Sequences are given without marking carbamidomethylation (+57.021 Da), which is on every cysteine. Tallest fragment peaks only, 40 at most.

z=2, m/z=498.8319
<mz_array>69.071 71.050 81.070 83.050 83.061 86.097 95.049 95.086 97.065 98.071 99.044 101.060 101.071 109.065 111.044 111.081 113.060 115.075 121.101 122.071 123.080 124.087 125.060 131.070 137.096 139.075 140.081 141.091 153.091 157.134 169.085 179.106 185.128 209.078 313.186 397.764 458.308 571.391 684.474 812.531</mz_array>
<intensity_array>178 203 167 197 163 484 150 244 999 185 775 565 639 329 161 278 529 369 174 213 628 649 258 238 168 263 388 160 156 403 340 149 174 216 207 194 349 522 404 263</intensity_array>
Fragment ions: 458.308 is y4; 571.391 is y5; 684.474 is y6; 812.531 is y7; 185.128 is b2; 313.186 is b3; 157.134 is a2; 86.097 is Imm-L/I; 101.071 is Imm-Q
Leading candidate: ALQLLAVLR
Assignment confidence: confident, 99%
Formula: C46H85N13O11 | Calculated monoisotopic mass: 995.6492 Da | Mass error: +0.1 ppm | Cleavages seen: 4 of 8 | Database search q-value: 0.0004 | Taxon: Chlamydomonas reinhardtii

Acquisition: The origin of the sample is Chlamydomonas reinhardtii. Sample details: material: soluble secretome of mating gametes; extract: SDS-PAGE gel slice, tryptic digest. enzyme=trypsin. Measured on Orbitrap Fusion.